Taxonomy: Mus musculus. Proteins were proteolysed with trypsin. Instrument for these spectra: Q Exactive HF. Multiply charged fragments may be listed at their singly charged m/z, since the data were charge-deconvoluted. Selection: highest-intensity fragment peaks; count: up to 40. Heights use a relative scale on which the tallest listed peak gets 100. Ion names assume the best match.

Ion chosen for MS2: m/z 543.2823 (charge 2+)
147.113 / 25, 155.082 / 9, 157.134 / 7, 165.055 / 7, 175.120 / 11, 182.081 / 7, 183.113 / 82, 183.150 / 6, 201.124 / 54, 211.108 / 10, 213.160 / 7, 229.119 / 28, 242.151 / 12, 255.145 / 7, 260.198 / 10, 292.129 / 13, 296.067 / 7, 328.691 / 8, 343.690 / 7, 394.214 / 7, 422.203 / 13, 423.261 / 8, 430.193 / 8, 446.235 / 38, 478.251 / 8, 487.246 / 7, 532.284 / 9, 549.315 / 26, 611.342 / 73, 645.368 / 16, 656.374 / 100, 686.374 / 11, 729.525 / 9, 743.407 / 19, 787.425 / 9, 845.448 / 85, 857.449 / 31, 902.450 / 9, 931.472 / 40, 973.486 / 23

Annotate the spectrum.
y1 = 175.120, y4 = 446.235, y6 = 656.374, y6++ = 328.691, y7 = 743.407, y8 = 857.449, b2 = 229.119, b4 = 430.193, y2-NH3 = 255.145, b2-H2O = 211.108, a2 = 201.124

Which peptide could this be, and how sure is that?
LDNSPISSPR
Conf.: 99%
Also possible: none in contention

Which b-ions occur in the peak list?
b2 and b4.